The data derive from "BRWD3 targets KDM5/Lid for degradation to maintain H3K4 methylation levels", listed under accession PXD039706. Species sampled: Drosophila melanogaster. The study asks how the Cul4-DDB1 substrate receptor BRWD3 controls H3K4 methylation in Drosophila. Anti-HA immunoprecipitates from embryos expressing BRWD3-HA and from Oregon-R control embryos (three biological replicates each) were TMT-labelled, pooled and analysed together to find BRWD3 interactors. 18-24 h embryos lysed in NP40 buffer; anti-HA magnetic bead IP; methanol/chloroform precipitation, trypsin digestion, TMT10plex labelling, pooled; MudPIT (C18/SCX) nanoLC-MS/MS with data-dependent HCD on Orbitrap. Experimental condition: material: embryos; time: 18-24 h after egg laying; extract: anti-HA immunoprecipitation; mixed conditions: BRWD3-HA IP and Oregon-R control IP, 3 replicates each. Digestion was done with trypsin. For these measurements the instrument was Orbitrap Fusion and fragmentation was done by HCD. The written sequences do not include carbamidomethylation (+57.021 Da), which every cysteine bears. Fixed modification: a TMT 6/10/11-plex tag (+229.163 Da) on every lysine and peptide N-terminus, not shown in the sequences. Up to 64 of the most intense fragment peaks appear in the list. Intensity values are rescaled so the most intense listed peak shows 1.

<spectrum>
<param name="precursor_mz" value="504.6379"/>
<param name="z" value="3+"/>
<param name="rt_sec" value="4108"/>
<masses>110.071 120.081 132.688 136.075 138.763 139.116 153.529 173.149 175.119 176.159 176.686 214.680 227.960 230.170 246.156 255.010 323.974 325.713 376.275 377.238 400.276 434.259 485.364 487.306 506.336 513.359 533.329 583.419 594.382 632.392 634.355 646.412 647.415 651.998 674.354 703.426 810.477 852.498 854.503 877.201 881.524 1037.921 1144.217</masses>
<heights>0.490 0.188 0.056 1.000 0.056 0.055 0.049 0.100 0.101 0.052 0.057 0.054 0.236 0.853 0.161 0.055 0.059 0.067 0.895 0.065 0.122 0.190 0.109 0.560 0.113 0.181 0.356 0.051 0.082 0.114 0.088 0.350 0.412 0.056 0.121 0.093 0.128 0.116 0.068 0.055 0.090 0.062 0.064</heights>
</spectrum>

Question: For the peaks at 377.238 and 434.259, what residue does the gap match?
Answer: Here the gap is 57.021, a match for glycine (G) with its residue mass of 57.021.

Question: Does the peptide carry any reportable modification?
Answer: No reportable modification.

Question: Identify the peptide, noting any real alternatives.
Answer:
1. FGVIYAGAQK (almost certain)

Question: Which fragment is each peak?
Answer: 136.075 -> immonium Y, 376.275 -> y1, 230.170 -> cleaved tag, 487.306 -> y2-NH3, 533.329 -> b3, 646.412 -> b4, 434.259 -> b2, 120.081 -> immonium F, 632.392 -> y4, 703.426 -> y5, 377.238 -> b1

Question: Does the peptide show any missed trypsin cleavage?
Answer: No missed sites.

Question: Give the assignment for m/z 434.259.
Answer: The ion b2 gives the peak at m/z 434.259; it corresponds to the first 2 residues (FG), charge 1+.

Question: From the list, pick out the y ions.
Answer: y1, y4 and y5.